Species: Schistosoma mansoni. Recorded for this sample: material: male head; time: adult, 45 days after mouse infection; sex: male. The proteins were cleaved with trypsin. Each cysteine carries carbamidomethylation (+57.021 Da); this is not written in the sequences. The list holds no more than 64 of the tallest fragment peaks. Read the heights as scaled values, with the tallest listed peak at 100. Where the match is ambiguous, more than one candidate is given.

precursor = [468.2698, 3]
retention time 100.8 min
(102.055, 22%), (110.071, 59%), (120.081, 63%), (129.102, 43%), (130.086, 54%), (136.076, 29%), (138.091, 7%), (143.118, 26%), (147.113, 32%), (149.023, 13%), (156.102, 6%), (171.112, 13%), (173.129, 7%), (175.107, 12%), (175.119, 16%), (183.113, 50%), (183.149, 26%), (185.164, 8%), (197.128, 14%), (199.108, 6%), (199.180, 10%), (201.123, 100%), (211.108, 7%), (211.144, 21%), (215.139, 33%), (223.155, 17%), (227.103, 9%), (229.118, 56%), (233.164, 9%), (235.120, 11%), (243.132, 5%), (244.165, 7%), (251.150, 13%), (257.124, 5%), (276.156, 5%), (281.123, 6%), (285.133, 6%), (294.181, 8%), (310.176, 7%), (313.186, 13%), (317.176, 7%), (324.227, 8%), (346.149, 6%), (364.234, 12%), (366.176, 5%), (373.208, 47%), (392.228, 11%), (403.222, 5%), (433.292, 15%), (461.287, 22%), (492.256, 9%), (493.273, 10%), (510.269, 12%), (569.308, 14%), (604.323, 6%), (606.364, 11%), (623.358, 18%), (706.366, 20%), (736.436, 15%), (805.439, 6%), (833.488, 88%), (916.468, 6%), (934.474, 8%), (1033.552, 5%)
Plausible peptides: {"EVVELPLLHPEK": 0.99}
Measured neutral mass: 1401.788 Da; Residues the ladder does not order: E1-V2, V3-L5
Marked peaks: [(102.06, "a1"), (110.07, "Imm-H"), (129.10, "y1-H2O"), (130.09, "y1-NH3"), (147.11, "y1"), (183.15, "int LP-CO"), (199.11, "int PE-CO"), (201.12, "a2"), (211.11, "b2-H2O"), (211.14, "int LP"), (215.14, "int EL-CO"), (223.16, "int LH-CO"), (227.10, "int PE"), (229.12, "b2"), (235.12, "int HP"), (243.13, "int EL"), (251.15, "int LH"), (276.16, "y2"), (310.18, "b3-H2O"), (324.23, "int LPL"), (364.23, "int LLH"), (373.21, "y3"), (461.29, "int PLLH"), (492.26, "y4-H2O"), (510.27, "y4"), (736.44, "y6"), (833.49, "y7")]
Another precursor seems to contribute: TTGIVEVHFQFK (3+), giving y2 294.18, y4 569.31, y5 706.37, y6 805.44, y7 934.47, y8 1033.55